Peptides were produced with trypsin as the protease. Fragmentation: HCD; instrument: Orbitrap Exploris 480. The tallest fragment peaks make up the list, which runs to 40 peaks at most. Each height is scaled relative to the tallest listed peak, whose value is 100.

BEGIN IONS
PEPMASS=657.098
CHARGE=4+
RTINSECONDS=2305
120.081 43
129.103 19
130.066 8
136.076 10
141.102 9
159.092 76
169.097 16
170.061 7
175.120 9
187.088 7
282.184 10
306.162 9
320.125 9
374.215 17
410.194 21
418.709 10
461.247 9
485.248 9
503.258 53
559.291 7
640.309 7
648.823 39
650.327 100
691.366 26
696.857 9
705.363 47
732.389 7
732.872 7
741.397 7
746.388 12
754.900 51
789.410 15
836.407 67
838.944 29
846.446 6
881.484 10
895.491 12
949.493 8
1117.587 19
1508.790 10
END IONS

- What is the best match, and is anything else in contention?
  * FGDVDGLKHVNNIVPAIWFEQAR, 99%

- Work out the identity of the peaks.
  175.120,y1
374.215,y3
503.258,y4
650.327,y5
836.407,y6
418.709,y6^2
949.493,y7
1117.587,y9
559.291,y9^2
320.125,b3
485.248,b9^2
648.823,b12^2
705.363,b13^2
1508.790,b14
754.900,b14^2
838.944,b16^2
895.491,b17^2
410.194,y6-NH3^2
187.088,b2-H2O
640.309,b12-NH3^2
696.857,b13-NH3^2
746.388,b14-NH3^2
141.102,int PA-CO
169.097,int PA
282.184,int PAI
120.081,imm. F
159.092,imm. W

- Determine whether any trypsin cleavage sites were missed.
  Uncut after K8; total 1.

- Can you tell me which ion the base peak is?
  At m/z 650.327 the ion is y5, which denotes the last 5 residues (FEQAR), charge 1+.

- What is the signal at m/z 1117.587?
  That peak, m/z 1117.587, is y9: the last 9 residues (PAIWFEQAR), charge 1+.